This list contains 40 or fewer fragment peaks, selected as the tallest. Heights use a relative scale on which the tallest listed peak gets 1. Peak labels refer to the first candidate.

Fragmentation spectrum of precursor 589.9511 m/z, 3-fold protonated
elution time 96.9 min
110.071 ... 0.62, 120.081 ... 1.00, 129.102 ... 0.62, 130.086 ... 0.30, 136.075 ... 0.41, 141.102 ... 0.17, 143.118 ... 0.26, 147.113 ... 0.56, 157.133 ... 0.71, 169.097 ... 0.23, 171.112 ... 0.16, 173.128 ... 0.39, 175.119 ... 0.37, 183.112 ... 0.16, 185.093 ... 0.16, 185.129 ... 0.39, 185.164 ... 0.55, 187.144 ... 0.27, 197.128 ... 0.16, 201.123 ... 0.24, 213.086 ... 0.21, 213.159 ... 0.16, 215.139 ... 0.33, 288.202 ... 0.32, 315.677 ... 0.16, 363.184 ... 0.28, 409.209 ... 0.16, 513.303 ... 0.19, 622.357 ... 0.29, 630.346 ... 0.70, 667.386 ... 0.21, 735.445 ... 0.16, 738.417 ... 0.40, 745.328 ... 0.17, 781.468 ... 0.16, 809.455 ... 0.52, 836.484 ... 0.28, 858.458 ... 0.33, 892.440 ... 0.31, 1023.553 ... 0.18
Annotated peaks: 110.071: Imm-H, 120.081: Imm-F, 129.102: y1-H2O, 130.086: y1-NH3, 147.113: y1, 157.133: a2, 185.129: b2, 745.328: y6
Possible sequences:
1. ALLTVDSDAHGSFC(+57.02)FK (60%)
2. something unlisted (40%)
Precursor neutral mass: 1766.831 Da

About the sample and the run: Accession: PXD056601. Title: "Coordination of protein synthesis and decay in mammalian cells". Derived from Mus musculus. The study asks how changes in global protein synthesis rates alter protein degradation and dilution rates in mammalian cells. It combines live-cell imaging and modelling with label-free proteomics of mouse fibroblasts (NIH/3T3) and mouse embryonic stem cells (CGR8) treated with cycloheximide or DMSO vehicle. Enzyme used for proteolysis: trypsin. Data were collected with HCD fragmentation on Orbitrap Exploris 480.